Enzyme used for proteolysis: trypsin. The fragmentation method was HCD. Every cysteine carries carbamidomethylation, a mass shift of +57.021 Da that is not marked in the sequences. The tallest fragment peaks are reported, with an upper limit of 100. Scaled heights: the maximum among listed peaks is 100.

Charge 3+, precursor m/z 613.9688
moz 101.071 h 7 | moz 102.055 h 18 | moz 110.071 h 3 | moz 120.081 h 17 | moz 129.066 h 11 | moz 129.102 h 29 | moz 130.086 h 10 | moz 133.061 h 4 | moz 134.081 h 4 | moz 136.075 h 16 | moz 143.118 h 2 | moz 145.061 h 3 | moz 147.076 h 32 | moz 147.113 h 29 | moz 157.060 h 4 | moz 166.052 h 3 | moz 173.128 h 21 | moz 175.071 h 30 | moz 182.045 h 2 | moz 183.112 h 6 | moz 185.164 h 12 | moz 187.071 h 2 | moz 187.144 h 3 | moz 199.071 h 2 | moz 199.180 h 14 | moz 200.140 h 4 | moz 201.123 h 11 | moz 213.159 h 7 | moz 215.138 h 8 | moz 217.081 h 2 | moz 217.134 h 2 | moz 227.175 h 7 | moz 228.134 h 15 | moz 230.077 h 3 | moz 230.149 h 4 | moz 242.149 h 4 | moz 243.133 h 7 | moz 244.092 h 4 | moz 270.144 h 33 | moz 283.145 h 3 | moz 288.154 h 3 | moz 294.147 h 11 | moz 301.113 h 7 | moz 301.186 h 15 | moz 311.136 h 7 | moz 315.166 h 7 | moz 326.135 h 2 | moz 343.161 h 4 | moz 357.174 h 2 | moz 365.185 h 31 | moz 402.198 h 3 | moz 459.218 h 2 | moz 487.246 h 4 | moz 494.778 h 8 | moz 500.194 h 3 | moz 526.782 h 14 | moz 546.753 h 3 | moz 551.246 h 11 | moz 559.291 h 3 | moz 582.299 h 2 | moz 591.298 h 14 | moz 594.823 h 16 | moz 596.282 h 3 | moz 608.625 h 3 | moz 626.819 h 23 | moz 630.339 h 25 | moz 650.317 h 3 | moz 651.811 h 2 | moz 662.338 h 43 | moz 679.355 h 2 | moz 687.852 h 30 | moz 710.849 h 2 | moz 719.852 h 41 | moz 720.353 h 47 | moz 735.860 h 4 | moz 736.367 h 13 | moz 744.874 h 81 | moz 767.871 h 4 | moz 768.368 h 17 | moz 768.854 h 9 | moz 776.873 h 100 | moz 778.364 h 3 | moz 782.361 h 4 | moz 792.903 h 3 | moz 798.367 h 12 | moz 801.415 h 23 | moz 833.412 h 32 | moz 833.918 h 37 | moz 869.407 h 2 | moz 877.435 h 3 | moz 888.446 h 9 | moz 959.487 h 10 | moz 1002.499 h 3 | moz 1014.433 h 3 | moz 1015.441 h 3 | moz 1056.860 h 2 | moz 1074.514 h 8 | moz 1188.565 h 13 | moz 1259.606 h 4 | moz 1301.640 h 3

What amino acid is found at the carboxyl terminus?
Lysine [K].

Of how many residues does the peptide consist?
The peptide has 17 residues.

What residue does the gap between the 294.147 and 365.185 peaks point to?
Gap of 71.038 observed, consistent with residue mass 71.037 for alanine (A).

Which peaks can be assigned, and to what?
147.113 y(1) +K; 294.147 y(2) +M(ox); 365.185 y(3) +A; 551.246 y(5) +AD; 650.317 y(6) +V; 526.782 y(9)^2 +FRV; 591.298 y(10)^2 +E; 626.819 y(11)^2 +A; 662.338 y(12)^2 +A; 719.852 y(13)^2 +D; 776.873 y(14)^2 +N; 833.412 y(15)^2 +I; 175.071 b(2) +SS; 288.154 b(3) +I; 402.198 b(4) +N; 129.102 y(1)-H2O; 130.086 y(1)-NH3; 230.149 y(2)-CH4SO; 301.186 y(3)-CH4SO; 494.778 y(9)-CH4SO^2; 582.299 y(10)-H2O^2; 594.823 y(11)-CH4SO^2; 630.339 y(12)-CH4SO^2; 687.852 y(13)-CH4SO^2; 710.849 y(13)-H2O^2; 744.874 y(14)-CH4SO^2; 767.871 y(14)-H2O^2; 768.368 y(14)-NH3^2; 801.415 y(15)-CH4SO^2; 157.060 b(2)-H2O; 270.144 b(3)-H2O; 500.194 b(5)-NH3; 147.076 a(2); 173.128 int(SI-CO); 183.112 int(SI-H2O); 187.071 int(DA); 200.140 int(IN-CO); 201.123 int(SI); 228.134 int(IN); 230.077 int(ND); 301.113 int(NDA); 315.166 int(SIN); 343.161 int(IND); 357.174 int(VADA); 102.055 immonium E; 120.081 immonium F; 720.353 y(13)^2 M+1; 833.918 y(15)^2 M+1

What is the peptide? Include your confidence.
SSINDAAEFRVVADAM(ox)K (secure, 99%)

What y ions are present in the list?
y1, y2, y3, y5, y6, y9, y10, y11, y12, y13, y14 and y15.

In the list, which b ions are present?
b2, b3 and b4.

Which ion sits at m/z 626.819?
m/z: 626.819 | Ion: y(11)^2 | Description: the last 11 residues (AEFRVVADAMK), charge 2+

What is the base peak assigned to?
Ion y(14)^2 is the peak at m/z 776.873: the last 14 residues (NDAAEFRVVADAMK), charge 2+.